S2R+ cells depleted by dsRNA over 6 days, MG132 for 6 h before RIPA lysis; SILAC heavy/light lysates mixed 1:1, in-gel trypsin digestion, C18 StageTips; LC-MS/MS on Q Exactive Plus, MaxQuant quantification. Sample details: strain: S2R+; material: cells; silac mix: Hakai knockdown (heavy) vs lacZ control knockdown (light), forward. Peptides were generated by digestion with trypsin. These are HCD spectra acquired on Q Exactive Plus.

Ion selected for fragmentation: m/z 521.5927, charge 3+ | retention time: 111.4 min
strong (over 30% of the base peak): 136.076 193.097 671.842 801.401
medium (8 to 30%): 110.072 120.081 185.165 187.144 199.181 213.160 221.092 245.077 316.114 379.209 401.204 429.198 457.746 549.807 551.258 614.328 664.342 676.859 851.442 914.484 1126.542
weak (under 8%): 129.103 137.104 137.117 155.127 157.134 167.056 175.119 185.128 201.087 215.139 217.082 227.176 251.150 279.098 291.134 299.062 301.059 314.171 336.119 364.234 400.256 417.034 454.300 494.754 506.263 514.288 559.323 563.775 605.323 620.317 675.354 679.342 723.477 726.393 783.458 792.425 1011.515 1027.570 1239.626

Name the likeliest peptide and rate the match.
GYDEAIIHLGDFGR
P(correct): 99%

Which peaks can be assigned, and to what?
[(110.07, "imm(H)"), (120.08, "imm(F)"), (136.08, "imm(Y)"), (157.13, "internal AI-CO"), (175.12, "y(1)"), (185.13, "internal AI"), (193.10, "a(2)"), (199.18, "internal II-CO"), (201.09, "internal EA"), (217.08, "internal DE-CO"), (221.09, "b(2)"), (227.18, "internal II"), (245.08, "internal DE"), (251.15, "internal IH"), (279.10, "internal YD"), (314.17, "internal EAI"), (316.11, "internal DEA"), (336.12, "b(3)"), (364.23, "internal IIH"), (379.21, "y(3)"), (401.20, "y(7)²⁺"), (429.20, "internal DEAI"), (457.75, "y(8)²⁺"), (514.29, "y(9)²⁺"), (549.81, "y(10)²⁺"), (551.26, "y(5)"), (605.32, "y(11)-H2O²⁺"), (614.33, "y(11)²⁺"), (664.34, "y(6)"), (671.84, "y(12)²⁺"), (801.40, "y(7)"), (914.48, "y(8)"), (1027.57, "y(9)")]

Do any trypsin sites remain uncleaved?
There are none.

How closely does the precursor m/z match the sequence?
m/z (calc) = 521.5914; error = +2.4 ppm.

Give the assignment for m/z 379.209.
The peak at m/z 379.209 comes from y(3), that is, the last 3 residues (FGR), charge 1+.